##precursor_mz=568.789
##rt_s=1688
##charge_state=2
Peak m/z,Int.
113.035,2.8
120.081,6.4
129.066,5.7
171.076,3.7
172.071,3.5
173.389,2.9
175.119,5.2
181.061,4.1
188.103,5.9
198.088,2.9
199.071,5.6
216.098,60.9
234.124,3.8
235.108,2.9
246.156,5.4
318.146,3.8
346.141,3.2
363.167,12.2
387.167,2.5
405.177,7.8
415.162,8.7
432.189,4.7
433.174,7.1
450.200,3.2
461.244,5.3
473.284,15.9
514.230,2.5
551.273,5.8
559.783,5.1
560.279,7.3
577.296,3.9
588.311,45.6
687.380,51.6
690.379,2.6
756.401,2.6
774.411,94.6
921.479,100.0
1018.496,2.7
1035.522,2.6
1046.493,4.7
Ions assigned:
mz,ion
175.119,y1
246.156,y2
473.284,y4
588.311,y5
687.380,y6
774.411,y7
921.479,y8
461.244,y8^2+
1035.522,y9
216.098,b2
363.167,b3
450.200,b4
756.401,y7-H2O
1018.496,y9-NH3
198.088,b2-H2O
199.071,b2-NH3
346.141,b3-NH3
432.189,b4-H2O
433.174,b4-NH3
188.103,a2
559.783,parent-H2O^2+
560.279,parent-NH3^2+
235.108,int FS
120.081,imm F
Ranked matches: {"TNFSVDNLAR": "99%"}
Modified residues: none | Formula: C48H77N15O17 | Cleavages seen: 8 of 9 | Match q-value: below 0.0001 | Protein match: Periplasmic oligopeptide-binding protein (oppA, A0A0D8FXN5) | Position in protein: 79-88 | Organism: Ferrimicrobium acidiphilum | Precursor neutral mass: 1135.563 Da | Residues the ladder does not order: N7-L8

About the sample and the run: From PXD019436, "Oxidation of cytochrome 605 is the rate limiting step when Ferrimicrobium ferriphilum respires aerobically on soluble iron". The biological material was derived from Ferrimicrobium acidiphilum DSM 19497. Sample details: run type: fraction series; strain: DSM 19497; material: cells; fraction: basic reverse phase fraction 07. The digestion used trypsin. The spectra come from Orbitrap Fusion, and fragmentation was by HCD.